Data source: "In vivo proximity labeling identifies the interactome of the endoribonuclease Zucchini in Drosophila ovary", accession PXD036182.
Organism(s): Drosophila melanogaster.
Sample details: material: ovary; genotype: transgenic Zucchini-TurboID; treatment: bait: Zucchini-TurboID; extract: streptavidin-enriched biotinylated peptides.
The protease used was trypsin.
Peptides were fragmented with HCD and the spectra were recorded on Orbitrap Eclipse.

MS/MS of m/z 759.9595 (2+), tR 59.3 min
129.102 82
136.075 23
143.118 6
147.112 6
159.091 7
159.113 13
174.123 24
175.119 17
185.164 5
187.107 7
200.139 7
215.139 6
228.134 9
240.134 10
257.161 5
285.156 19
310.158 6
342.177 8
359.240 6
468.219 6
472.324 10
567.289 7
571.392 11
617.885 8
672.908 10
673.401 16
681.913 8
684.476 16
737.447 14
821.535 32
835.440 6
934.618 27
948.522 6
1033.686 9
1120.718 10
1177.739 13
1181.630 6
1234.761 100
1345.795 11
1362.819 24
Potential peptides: {"[+57.0215]-VQGGSVLHLVLALR": 0.80}
Observed mass: 1517.904 Da
Marked peaks:
129.102 82 a1
136.075 23 ?
143.118 6 ?
147.112 6 ?
159.091 7 ?
159.113 13 int. SV-CO
174.123 24 ?
175.119 17 y1
185.164 5 ?
187.107 7 int. SV
200.139 7 ?
215.139 6 ?
228.134 9 ?
240.134 10 ?
257.161 5 a2
285.156 19 b2
310.158 6 ?
342.177 8 b3
359.240 6 y3
468.219 6 b5-H2O
472.324 10 y4
567.289 7 b6-H2O
571.392 11 y5
617.885 8 y12^2
672.908 10 b13^2
673.401 16 y13-NH3^2
681.913 8 y13^2
684.476 16 y6
737.447 14 ?
821.535 32 y7
835.440 6 b8
934.618 27 y8
948.522 6 b9
1033.686 9 y9
1120.718 10 y10
1177.739 13 y11
1181.630 6 ?
1234.761 100 y12
1345.795 11 y13-NH3
1362.819 24 y13